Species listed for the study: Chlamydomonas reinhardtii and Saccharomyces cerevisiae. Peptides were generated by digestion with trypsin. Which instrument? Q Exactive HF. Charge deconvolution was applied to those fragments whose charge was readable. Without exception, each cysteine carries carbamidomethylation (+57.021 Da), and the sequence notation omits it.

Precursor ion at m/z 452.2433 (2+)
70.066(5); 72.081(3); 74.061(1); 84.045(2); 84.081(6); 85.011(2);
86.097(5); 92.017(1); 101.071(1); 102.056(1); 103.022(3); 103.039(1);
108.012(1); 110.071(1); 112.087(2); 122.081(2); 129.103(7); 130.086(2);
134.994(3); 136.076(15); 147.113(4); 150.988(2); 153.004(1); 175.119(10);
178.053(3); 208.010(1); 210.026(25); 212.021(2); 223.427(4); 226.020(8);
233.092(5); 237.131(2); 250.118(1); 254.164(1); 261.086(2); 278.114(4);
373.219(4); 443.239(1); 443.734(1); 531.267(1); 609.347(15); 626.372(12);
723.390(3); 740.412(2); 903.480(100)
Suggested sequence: YNPRPTR (probable)
PTMs: none
Formula: C39H62N14O11
Mass error: -0.2 ppm
Cleavages seen: 4 of 6
Protein match: Pyruvate kinase 1 (CDC19, P00549)
Location: 306-312
Protein's organism: Saccharomyces cerevisiae
Stretches of unproven order: P3-R4, P5-T6
Ion assignments:
y1 175.12
y3 373.22
y5 626.37
y6 740.41
b2 278.11
b4 531.27
y5-NH3 609.35
y6-NH3 723.39
b2-NH3 261.09
a2 250.12
prec-H2O 2+ 443.24
prec-NH3 2+ 443.73
prec 903.48
imm P 70.07
imm T 74.06
imm R-NH3 112.09
imm Y 136.08